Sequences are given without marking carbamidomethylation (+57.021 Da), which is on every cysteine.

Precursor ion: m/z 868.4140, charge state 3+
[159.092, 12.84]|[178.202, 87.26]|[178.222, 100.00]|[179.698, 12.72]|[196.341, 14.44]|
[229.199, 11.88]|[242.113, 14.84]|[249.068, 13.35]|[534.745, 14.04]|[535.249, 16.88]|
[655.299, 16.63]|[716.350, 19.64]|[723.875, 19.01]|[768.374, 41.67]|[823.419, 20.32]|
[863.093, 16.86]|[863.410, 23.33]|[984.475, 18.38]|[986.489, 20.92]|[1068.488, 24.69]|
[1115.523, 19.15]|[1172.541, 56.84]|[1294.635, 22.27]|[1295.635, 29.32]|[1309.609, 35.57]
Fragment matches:
y9 1172.541
y12^2 768.374
y10 1309.609
b10 13C 1295.635
b10 1294.635
y7 986.489
y6 823.419
b11^2 716.350
y8 1115.523
b8^2 13C 535.249
y10^2 655.299
b8^2 534.745
imm. W 159.092
Ranking:
1. WDFDNRPHILHGEYVEFICR (probable)
Modified residues: only the fixed ones; Molecular formula: C119H167N33O32S; Monoisotopic mass: 2602.2176 Da; Cleavages seen: 6 of 19; From protein: Coagulation factor XIII B chain (F13B, F6XAB8); Residues: 598-617; Species: Macaca mulatta; Precursor neutral mass: 2602.220 Da

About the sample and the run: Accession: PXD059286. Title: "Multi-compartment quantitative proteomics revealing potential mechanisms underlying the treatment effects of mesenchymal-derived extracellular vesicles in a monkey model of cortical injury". Biological source: Macaca mulatta. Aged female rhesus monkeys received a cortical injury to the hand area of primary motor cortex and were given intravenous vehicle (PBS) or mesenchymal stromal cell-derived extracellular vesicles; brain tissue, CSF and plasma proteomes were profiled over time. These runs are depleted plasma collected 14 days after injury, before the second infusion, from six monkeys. Recorded for this sample: material: depleted plasma; health: cortical injury of primary motor cortex; time: 14 days after injury (before second infusion). Proteins were proteolysed with trypsin. Precursors were fragmented using HCD; instrument: Orbitrap Fusion Lumos.